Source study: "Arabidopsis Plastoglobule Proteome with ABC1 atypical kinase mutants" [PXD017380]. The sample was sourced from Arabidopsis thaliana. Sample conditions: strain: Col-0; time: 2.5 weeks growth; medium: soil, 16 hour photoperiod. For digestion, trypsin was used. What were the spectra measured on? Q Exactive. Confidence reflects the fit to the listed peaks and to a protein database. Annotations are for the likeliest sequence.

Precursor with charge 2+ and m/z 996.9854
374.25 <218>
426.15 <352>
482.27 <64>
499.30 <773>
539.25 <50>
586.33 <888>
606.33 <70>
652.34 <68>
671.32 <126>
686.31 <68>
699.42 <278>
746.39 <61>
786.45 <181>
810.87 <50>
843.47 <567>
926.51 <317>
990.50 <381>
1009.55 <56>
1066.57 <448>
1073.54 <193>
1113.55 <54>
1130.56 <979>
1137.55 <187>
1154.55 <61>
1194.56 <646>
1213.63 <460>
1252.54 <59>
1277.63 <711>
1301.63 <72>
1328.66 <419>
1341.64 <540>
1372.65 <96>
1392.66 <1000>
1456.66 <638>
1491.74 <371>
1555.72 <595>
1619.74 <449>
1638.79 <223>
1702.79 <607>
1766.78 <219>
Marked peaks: [(499.30, "y4"), (586.33, "y5 +S"), (699.42, "y6 +I"), (786.45, "y7 +S"), (843.47, "y8 +G"), (990.50, "y9 +M[Oxidation]"), (1137.55, "y10 +M[Oxidation]"), (1194.56, "y11 +G"), (1341.64, "y12 +F"), (671.32, "y12^2+"), (1456.66, "y13 +D"), (1619.74, "y14 +Y"), (1766.78, "y15 +F"), (374.25, "b3 +LIF"), (652.34, "b5 +YD"), (482.27, "y4-NH3"), (926.51, "y9-CH4SO"), (1130.56, "y11-CH4SO"), (1277.63, "y12-CH4SO"), (1392.66, "y13-CH4SO"), (1702.79, "y15-CH4SO"), (539.25, "internal IFYD")]
Top candidate: LIFYDFGM[Oxidation]M[Oxidation]GSISPNIR
How sure: high, 99%
Modifications: oxidation on M8 and oxidation on M9; Calculated monoisotopic mass: 1991.9485 Da; Precursor error: +3.9 ppm; Matched intensity: 73%; Bonds covered: 12 of 16; Stretches of unproven order: P14-R17